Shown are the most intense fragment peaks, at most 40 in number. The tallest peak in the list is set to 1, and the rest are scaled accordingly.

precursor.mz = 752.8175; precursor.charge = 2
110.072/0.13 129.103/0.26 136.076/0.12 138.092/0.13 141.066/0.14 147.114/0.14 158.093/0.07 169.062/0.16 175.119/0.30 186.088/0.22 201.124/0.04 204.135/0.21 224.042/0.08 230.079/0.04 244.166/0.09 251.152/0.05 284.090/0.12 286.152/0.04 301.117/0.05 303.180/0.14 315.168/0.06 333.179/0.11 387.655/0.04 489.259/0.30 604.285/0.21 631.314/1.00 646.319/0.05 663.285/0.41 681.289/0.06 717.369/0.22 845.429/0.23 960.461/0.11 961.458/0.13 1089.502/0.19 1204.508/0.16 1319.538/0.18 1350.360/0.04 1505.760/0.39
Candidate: ANDDEDQLDWQR
Posterior probability: 0.99
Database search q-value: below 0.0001
Protein: Putative ring-cleaving dioxygenase MhqO (mhqO, P96693)
Location: 222-233
Taxon: Bacillus subtilis
Order taken from the database: A1-N2
Assignments: 175.119 [y1], 303.180 [y2], 489.259 [y3], 604.285 [y4], 717.369 [y5], 845.429 [y6], 960.461 [y7], 1089.502 [y8], 1204.508 [y9], 1319.538 [y10], 186.088 [b2], 301.117 [b3], 286.152 [y2-NH3], 169.062 [b2-NH3], 284.090 [b3-NH3], 158.093 [a2], 230.079 [int. ND], 961.458 [y7 iso1]

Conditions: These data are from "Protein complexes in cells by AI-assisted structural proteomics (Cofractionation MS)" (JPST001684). The sample is from Bacillus subtilis subsp. subtilis str. 168. Sample details: strain: 168. The sample was digested using trypsin. Data acquired on Q Exactive.